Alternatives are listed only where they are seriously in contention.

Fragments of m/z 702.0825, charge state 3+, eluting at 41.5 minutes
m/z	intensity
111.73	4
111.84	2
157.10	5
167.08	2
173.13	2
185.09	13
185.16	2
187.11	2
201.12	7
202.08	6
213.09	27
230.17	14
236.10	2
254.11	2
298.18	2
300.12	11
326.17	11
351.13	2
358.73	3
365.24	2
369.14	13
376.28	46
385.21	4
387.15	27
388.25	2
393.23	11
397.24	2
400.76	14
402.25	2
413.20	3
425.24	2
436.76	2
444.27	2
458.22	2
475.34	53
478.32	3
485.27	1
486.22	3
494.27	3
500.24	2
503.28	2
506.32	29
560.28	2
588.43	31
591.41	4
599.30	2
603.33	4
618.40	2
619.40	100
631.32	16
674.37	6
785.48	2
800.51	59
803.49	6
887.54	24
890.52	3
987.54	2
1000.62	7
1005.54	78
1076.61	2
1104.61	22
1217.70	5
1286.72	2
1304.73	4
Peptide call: [TMT6plex]-YLLPSSDVLSPDIVK[TMT6plex] (99%)
PTMs: a TMT 6/10/11-plex tag on the N-terminus and a TMT 6/10/11-plex tag on K15; Chemical formula: C92[13C]8H164N18[15N]2O28; Precursor mass error: +1.1 ppm; Explained intensity: 89%; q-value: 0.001; Measured neutral mass: 2103.226 Da; Stretches of unproven order: P4-S5, P11-D12
Peak assignments:
PS-CO internal	157.10
PS-H2O internal	167.08
LS-CO internal	173.13
PS internal	185.09
LS internal	201.12
PD internal	213.09
whole tag	230.17
LPS internal	298.18
SPD internal	300.12
PDI internal	326.17
a1	365.24
y1	376.28
LPSS internal	385.21
PSSD internal	387.15
b1	393.23
VLSP internal	397.24
y5²⁺	400.76
LSPD internal	413.20
PDIV internal	425.24
y6²⁺	444.27
y2	475.34
a2	478.32
PSSDV internal	486.22
b2	506.32
y3	588.43
a3	591.41
PSSDVL internal	599.30
b3	619.40
b5-H2O	785.48
y5	800.51
b5	803.49
y6	887.54
b6	890.52
b7-H2O	987.54
y7	1000.62
b7	1005.54
a8	1076.61
b8	1104.61
b9	1217.70
b10-H2O	1286.72
b10	1304.73

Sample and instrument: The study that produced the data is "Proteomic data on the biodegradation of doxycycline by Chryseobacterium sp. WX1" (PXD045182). Material from Chryseobacterium sp. P567 was analysed. Sample details: strain: WX1; material: cells; time: 24 h; medium: doxycycline degradation medium. Proteins were cut into peptides with trypsin. Spectra were acquired by HCD fragmentation; the instrument was Orbitrap Exploris 480.